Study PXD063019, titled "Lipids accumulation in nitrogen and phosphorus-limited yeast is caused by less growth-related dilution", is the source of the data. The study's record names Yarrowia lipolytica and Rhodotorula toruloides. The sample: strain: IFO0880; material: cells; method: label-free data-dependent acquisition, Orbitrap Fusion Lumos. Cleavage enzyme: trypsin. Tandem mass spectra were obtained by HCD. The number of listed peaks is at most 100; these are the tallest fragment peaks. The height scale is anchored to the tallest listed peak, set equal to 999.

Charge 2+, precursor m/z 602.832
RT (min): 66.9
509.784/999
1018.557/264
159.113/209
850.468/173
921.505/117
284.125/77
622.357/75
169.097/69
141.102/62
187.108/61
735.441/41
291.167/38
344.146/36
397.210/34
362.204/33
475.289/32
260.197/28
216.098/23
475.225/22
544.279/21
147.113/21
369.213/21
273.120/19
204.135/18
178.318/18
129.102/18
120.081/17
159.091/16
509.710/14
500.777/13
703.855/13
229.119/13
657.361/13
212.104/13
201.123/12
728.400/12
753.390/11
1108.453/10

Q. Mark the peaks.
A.
y10 2+	509.784
y10	1018.557
a2	159.113
y8	850.468
y9	921.505
PAD internal	284.125
y6	622.357
b2-H2O	169.097
b2	187.108
y7	735.441
y3	291.167
PADL internal	397.210
y4	362.204
y5	475.289
ASG internal	216.098
PADLF internal	544.279
y1	147.113
y2	204.135
y1-H2O	129.102
F immonium	120.081
y10-H2O 2+	500.777
DL internal	229.119
PADLFL internal	657.361
DL-CO internal	201.123

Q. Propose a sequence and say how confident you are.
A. SVPADLFLASGK
Estimated probability: 99%

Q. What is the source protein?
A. RHTO0S13e01706g1_1 (RHTO0S_13e01706g, A0A061BBR4, Rhodotorula toruloides), residues 422 to 433 (not unique: other genes encoding it, 2).